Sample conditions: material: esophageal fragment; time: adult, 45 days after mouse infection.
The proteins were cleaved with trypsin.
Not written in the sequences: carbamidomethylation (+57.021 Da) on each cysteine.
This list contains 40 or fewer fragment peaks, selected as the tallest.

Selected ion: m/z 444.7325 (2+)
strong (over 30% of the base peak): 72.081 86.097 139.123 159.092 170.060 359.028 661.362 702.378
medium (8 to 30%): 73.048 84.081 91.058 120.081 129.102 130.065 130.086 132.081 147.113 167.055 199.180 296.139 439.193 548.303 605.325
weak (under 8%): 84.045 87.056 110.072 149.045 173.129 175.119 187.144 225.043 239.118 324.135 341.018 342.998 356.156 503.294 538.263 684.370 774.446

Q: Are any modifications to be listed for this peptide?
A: No modifications to list.

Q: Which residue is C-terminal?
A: The residue is lysine (K).

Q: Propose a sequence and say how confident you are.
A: WPGSNTVK - 99%

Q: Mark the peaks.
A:
72.081 → immonium V
84.081 → immonium K-NH3
87.056 → immonium N
129.102 → y1-H2O+
130.086 → y1-NH3+
147.113 → y1+
159.092 → immonium W
356.156 → internal-PGSN
548.303 → y5+
605.325 → y6+
684.370 → y7-H2O+
702.378 → y7+